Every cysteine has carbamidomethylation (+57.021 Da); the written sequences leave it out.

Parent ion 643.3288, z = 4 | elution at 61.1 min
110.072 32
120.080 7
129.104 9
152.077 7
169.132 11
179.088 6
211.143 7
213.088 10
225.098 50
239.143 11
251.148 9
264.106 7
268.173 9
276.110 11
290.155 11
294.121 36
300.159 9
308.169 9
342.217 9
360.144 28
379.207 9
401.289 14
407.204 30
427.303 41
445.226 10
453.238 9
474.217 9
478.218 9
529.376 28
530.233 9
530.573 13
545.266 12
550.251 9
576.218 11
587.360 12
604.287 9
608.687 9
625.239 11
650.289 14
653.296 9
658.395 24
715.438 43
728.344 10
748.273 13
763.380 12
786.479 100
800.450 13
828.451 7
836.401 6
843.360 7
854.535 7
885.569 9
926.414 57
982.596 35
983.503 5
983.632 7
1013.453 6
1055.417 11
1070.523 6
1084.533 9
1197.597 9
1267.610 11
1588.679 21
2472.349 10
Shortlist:
1. SHS[Phospho]IAGDLHGIHAPDPVAADILRK, probability 0.95
Mods: phosphorylation on S3 | Bond coverage: 10 of 23 | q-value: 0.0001 | Order not shown by the fragments: S1-H2, S3-A5, G6-D7, L8-G10, I11-H12, A13-D15, A19-D20, I21-K24
Ions assigned:
| m/z | ion |
|---|---|
| 529.38 | y4 |
| 715.44 | y6 |
| 786.48 | y7 |
| 885.57 | y8 |
| 982.60 | y9 |
| 225.10 | b2 |
| 576.22 | b5 |
| 748.27 | b7 |
| 1055.42 | b10 |
| 653.30 | b12^2 |
| 1588.68 | b15 |
| 530.23 | b15^3 |
| 843.36 | b16^2 |
| 294.12 | b3-H3PO4 |
| 407.20 | b4-H3PO4 |
| 650.29 | b7-H3PO4 |
| 763.38 | b8-H3PO4 |
| 1070.52 | b11-H3PO4 |
| 604.29 | b12-H3PO4^2 |
| 728.34 | b14-H2O^2 |
| 251.15 | internal LH |
| 308.17 | internal LHG |
| 379.21 | internal GIHA |
| 445.23 | internal HGIH |
| 110.07 | immonium H |

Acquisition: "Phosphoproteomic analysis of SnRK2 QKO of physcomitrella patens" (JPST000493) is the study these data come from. The digesting enzyme was trypsin. The instrument was TripleTOF 5600.